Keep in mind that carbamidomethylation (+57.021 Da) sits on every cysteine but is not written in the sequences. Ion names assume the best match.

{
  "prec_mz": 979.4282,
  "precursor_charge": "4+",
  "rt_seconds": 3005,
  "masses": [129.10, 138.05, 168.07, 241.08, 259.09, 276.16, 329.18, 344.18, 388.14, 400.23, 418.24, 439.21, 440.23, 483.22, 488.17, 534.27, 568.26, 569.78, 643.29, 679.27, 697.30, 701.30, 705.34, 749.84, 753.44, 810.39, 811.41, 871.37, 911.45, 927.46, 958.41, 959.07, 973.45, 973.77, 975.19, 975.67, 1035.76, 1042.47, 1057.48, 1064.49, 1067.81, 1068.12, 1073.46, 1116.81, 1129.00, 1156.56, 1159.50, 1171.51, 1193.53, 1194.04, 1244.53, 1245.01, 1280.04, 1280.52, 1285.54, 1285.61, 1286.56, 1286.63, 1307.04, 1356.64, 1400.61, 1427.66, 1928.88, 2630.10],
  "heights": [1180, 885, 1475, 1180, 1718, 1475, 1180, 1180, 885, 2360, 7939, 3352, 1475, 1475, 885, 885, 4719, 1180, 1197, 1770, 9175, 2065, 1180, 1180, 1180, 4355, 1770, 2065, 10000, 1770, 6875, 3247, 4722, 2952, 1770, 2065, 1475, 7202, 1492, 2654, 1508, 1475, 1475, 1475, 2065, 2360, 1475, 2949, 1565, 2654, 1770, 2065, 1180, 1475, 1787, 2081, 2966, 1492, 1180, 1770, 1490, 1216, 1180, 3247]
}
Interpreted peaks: y3 +YEK 439.21, y4 +E 568.26, y5 +E 697.30, y6 +L 810.39, y7 +T 911.45, y8 +M 1042.47, y9 +E 1171.51, y10 +N 1285.54, y11 +D 1400.61, y20++ 1244.53, y21++ +A 1280.04, b3 +KAE 329.18, b9 927.46, b12 +GTA 1156.56, b13 +E 1285.61, b13++ 643.29, b14 +A 1356.64, b15 +A 1427.66, b16++ +A 749.84, b21++ 1064.49, b22++ +E 1129.00, b23++ +E 1193.53, b25 +ED 2630.10, b27+++ +NE 958.41, b29+++ +MT 1035.76, b30+++ +L 1073.46, b32+++ +EE 1159.50, y1-H2O 129.10, b12-H2O++ 569.78, b15-H2O++ 705.34, b25-NH3++ 1307.04, int EE-H2O 241.08, int EE 259.09
Proposed sequence: KAEPETAAEGTAEAAAENKEEEEEDNEMTLEEYEK
Confidence: 99%
Runners-up: n/a
Mods: none
Elemental formula: C160H248N40O72S
Error: +3.6 ppm
Bond coverage: 19 of 34
Stretches of unproven order: K1-E3, P4-E9, G10-A12, E17-E21, Y33-K35

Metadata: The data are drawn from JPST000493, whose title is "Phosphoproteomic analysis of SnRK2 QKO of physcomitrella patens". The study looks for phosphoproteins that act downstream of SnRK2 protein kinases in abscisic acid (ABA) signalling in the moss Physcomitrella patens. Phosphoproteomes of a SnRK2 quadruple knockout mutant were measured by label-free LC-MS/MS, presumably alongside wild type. Recorded for this sample: organism: Physcomitrella patens. The sample was digested using trypsin. Instrument | TripleTOF 5600.